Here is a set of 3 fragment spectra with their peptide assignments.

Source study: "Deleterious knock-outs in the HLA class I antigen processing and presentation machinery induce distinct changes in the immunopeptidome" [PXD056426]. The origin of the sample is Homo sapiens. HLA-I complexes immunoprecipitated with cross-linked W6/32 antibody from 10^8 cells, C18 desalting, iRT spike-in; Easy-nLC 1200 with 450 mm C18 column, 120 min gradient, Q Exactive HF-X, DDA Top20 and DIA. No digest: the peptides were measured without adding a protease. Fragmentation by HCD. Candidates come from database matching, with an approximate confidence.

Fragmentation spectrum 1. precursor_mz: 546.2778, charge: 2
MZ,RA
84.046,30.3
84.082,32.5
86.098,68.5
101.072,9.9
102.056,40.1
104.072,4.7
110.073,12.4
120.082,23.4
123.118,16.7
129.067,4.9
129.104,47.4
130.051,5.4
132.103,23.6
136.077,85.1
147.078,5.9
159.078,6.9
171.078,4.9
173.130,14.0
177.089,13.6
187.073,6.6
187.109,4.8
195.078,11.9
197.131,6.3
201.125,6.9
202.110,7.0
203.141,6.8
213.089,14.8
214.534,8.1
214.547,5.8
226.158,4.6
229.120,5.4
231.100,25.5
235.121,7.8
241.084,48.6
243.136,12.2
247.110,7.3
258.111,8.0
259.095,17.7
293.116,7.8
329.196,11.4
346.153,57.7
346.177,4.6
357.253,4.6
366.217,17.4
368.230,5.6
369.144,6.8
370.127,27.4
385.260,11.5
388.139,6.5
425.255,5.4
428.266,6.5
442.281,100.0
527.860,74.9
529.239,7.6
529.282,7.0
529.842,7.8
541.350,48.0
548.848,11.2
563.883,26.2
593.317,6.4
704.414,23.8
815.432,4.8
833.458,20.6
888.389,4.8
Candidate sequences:
1) EEEYVGPRL | high
Peak labels: 442.281 y4; 136.077 imm Y; 86.098 imm L/I; 241.084 b2-H2O; 541.350 y5; 102.056 a1; 84.046 imm E-H2O; 370.127 b3-H2O; 231.100 a2; 704.414 y6; 132.103 y1; 833.458 y7; 259.095 b2; 385.260 y3; 293.116 int EY; 388.139 b3; 368.230 y3-NH3; 425.255 y4-NH3

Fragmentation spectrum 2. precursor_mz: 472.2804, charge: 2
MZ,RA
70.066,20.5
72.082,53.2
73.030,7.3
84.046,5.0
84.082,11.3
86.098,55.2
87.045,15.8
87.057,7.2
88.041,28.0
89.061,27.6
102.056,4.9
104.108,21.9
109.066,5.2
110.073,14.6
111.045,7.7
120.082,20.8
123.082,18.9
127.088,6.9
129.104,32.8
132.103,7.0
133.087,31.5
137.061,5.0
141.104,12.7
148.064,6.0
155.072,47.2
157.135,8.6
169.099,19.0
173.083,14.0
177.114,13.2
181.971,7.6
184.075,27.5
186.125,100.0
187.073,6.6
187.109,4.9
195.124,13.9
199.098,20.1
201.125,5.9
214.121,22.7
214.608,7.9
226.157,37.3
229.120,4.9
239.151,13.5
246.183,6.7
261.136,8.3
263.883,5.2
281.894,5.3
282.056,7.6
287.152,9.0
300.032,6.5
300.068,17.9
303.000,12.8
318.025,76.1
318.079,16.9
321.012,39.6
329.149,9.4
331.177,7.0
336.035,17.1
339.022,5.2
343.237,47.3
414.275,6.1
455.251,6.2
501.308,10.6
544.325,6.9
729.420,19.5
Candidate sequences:
1) SLEISAPKV | high
Peak labels: 86.098 imm L/I; 72.082 imm V; 343.237 y3; 70.066 imm P; 84.082 imm K-NH3; 501.308 y5; 246.183 y2; 414.275 y4; 201.125 b2; 84.046 imm E-H2O; 102.056 imm E

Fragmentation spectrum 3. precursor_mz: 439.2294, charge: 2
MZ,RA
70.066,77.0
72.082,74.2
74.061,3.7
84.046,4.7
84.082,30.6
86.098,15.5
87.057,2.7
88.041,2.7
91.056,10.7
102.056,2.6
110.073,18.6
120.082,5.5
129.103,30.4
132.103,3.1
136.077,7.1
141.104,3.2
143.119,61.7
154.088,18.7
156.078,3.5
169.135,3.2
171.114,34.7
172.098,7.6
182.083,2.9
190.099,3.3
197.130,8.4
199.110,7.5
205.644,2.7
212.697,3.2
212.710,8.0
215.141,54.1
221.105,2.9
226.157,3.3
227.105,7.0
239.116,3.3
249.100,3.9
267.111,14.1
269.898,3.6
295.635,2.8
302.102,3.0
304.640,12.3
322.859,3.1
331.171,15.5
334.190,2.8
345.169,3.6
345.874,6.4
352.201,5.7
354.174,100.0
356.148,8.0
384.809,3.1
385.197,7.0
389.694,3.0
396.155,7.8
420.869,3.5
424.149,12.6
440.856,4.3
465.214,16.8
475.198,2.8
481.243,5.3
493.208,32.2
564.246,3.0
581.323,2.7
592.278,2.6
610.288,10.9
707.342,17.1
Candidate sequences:
1) VAPEEHPV | high
Peak labels: 354.174 y6++; 70.066 imm P; 72.082 imm V; 143.119 a2; 215.141 y2; 171.114 b2; 493.208 int PEEH; 110.073 imm H; 707.342 y6; 267.111 int EH; 610.288 y5; 197.130 y2-H2O; 356.148 int PEE; 396.155 int EEH; 199.110 int PE-CO; 227.105 int PE; 352.201 y3; 481.243 y4; 84.046 imm E-H2O; 249.100 int EH-H2O; 345.169 y6-H2O++; 239.116 int EH-CO; 389.694 y7++; 334.190 y3-H2O; 102.056 imm E; 592.278 y5-H2O